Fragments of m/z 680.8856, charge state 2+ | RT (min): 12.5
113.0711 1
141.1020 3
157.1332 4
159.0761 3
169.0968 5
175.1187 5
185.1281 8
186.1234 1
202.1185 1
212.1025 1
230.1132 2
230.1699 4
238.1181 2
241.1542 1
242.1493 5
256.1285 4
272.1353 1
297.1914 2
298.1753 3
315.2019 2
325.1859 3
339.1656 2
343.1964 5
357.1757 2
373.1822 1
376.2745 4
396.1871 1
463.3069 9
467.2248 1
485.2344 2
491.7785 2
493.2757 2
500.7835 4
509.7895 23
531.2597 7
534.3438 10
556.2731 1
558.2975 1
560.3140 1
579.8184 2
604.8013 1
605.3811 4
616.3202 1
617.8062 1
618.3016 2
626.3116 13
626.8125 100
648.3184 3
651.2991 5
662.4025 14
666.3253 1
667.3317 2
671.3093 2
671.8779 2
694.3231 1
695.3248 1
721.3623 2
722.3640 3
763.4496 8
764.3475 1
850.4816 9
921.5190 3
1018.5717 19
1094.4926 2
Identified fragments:
y1 +K(+229.16) 376.2745
y2 +S 463.3069
y3 +A 534.3438
y4 +A 605.3811
y5 +G 662.4025
y6 +T 763.4496
y7 +S 850.4816
y8 +A 921.5190
y9 +P 1018.5717
y9++ 509.7895
y10++ +T 560.3140
b2 +IA 185.1281
b3 +G 242.1493
b4 +T 343.1964
y9-H2O++ 500.7835
y11-H2O++ 579.8184
b4-H2O 325.1859
b6-H2O 493.2757
a2 157.1332
a4 315.2019
parent-H2O++ 671.8779
internal-PA-CO 141.1020
internal-GT 159.0761
internal-PA 169.0968
internal-AGT-H2O 212.1025
internal-AGT 230.1132
internal-GTP-H2O 238.1181
internal-GTP 256.1285
internal-TPAS 357.1757
internal-PASTGA 485.2344
intact tag 230.1699
Candidates:
- IAGTPASTGAASK(+229.16) 0.99
Mods: a TMT 6/10/11-plex tag on K13 | Chemical formula: C55[13C]4H102N15[15N]O20 | Error: +0.4 ppm | Explained intensity: 49% | Backbone bonds with an ion: 11 of 12 | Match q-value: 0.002 | Precursor neutral mass: 1359.757 Da | Order not fixed by the main ion series: I1-A2

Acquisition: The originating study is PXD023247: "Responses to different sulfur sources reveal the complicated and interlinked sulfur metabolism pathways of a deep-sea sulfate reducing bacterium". Organism(s): Oceanidesulfovibrio marinus. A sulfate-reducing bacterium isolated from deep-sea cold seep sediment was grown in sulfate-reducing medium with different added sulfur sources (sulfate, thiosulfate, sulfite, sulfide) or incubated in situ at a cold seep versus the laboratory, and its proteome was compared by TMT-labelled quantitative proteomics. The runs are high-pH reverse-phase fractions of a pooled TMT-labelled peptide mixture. Recorded for this sample: run type: fraction series; strain: CS1; material: cells. The proteins underwent trypsin digestion. Acquisition: HCD on Q Exactive Plus.